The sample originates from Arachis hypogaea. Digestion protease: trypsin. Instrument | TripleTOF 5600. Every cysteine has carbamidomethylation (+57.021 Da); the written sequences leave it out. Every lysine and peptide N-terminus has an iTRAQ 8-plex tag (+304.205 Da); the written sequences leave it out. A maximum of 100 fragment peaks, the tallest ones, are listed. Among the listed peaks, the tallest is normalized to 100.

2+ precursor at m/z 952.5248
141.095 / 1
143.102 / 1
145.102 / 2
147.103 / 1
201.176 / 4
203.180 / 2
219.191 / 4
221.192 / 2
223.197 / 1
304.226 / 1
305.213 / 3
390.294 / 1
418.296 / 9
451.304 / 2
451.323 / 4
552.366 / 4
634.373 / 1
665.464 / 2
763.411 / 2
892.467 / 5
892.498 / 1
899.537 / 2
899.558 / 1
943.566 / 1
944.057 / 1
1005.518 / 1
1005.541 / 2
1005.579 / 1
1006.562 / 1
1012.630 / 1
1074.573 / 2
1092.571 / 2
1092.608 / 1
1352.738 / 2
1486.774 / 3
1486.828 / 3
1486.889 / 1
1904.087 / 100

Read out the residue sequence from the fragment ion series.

The neutral mass of the precursor (m/z 952.5248, 2+) is 1903.035 Da.

y ladder, read from the C-terminal end, beginning with water plus a proton (19.018):
y1 451.323: +432.305 = K(+304.21)
y2 552.366: +101.043 = T
y 899.558: +347.192 = a gap of unknown composition
y 1012.630: +113.072 = L/I
y 1486.774: +474.144 = a gap of unknown composition
Mass difference, last y ion to MH+: 417.27 = L/I with the terminal +304.21

b series, reading in from the N-terminus, initial value a proton (1.007):
b1 418.296: +417.289 = L/I with the terminal +304.21
b3 634.373: +216.077 = a gap consistent with D + T, or E + S
b4 763.411: +129.038 = E
b5 892.467: +129.056 = E
b6 1005.541: +113.074 = L/I
b7 1092.571: +87.030 = S
b9 1352.738: +260.167 = a gap consistent with F + L/I
Last b ion to whole peptide (MH+, less water): 533.29 = a gap of unknown composition

So far the sequence reads L<216.077>EELS<260.167>TK, with masses in place of the unread parts. L is written for L/I.

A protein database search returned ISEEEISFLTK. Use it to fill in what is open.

The gap of 216.077 is SE, calculated 216.075.
The gap of 260.167 is FL, calculated 260.152.
Peptide mass: 1903.076 Da (calculated).

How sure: high, 99%
Annotation:
- y1, 451.323
- y2, 552.366
- y5, 899.558
- y6, 1012.630
- y10, 1486.774
- b1, 418.296
- b3, 634.373
- b4, 763.411
- b5, 892.467
- b6, 1005.541
- b7, 1092.571
- b9, 1352.738
- b7-H2O, 1074.573
- a1, 390.294
- precursor, 1904.087
- tag ion, 305.213